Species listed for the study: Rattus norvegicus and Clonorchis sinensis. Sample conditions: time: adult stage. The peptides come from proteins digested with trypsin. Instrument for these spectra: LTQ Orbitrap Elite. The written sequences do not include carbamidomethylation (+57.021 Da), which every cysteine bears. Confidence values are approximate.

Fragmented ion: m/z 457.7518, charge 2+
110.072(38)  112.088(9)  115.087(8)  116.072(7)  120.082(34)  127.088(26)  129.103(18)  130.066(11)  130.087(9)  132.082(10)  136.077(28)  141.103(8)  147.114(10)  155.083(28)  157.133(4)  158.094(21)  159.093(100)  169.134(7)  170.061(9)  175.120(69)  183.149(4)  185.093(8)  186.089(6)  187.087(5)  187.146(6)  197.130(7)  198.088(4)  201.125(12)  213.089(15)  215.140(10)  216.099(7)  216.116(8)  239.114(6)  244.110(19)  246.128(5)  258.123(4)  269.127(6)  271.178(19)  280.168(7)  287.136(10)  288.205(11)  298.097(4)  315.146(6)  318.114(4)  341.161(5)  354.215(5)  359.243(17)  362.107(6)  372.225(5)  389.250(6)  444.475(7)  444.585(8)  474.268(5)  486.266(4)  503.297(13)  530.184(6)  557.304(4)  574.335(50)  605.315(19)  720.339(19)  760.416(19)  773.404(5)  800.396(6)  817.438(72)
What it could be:
  PGWANTLR, confident, 99%
PTMs: none | Chemical formula: C41H63N13O11 | Precursor mass error: +13.2 ppm | Order not fixed by the main ion series: none
Annotated peaks:
175.120	y1
288.205	y2
389.250	y3
503.297	y4
574.335	y5
760.416	y6
817.438	y7
155.083	b2
341.161	b3
158.094	y1-NH3
271.178	y2-NH3
372.225	y3-NH3
486.266	y4-NH3
557.304	y5-NH3
127.088	a2
186.089	int. AN
187.146	int. TL-CO
197.130	int. TL-H2O
198.088	int. NT-H2O
215.140	int. TL
216.099	int. NT
216.116	int. GW-CO
244.110	int. GW
258.123	int. WA
269.127	int. ANT-H2O
287.136	int. ANT
315.146	int. GWA
112.088	imm R-NH3
159.093	imm W